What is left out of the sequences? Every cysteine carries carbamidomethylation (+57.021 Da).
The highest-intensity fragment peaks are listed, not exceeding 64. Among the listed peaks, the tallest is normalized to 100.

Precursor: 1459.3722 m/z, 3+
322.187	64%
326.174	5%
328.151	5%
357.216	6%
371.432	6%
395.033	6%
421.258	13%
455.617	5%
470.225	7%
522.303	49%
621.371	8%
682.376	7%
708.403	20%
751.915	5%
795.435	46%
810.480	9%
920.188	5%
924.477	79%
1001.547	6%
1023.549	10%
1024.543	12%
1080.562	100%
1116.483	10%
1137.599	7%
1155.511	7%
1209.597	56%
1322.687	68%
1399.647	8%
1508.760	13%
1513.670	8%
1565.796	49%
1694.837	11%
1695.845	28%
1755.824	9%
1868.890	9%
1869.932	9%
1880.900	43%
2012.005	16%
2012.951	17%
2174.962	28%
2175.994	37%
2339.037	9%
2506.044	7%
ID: IVGSPDLKPETSESWELGLYYMGEEGWLEGVESSVTVFR
Match probability: 0.99
Theoretical neutral mass: 4375.0882 Da | Cleavages seen: 20 of 38 | Protein match: Colicin I receptor (cirA, P17315) | Protein positions: 441-479 | Precursor neutral mass: 4375.095 Da | Order not fixed by the main ion series: I1-S4, P5-L7, P9-T11, S12-E16, L17-M22, G23-E24, F38-R39
Interpreted peaks:
322.187 → y2
328.151 → int(PET)
357.216 → b4
421.258 → y3
522.303 → y4
621.371 → y5
682.376 → b7
708.403 → y6
795.435 → y7
810.480 → b8
924.477 → y8
1023.549 → y9
1024.543 → y9 13C
1080.562 → y10
1137.599 → b11
1209.597 → y11
1322.687 → y12
1508.760 → y13
1565.796 → y14
1694.837 → y15
1755.824 → b16
1880.900 → y17

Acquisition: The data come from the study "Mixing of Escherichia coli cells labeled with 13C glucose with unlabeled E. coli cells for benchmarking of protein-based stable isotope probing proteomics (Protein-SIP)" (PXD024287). The sample was prepared from Escherichia coli. The sample: strain: K-12; material: cell pellet; medium: M9 minimal medium with glucose. The digesting enzyme was trypsin. Peptides were fragmented with HCD and the spectra were recorded on Q Exactive Plus.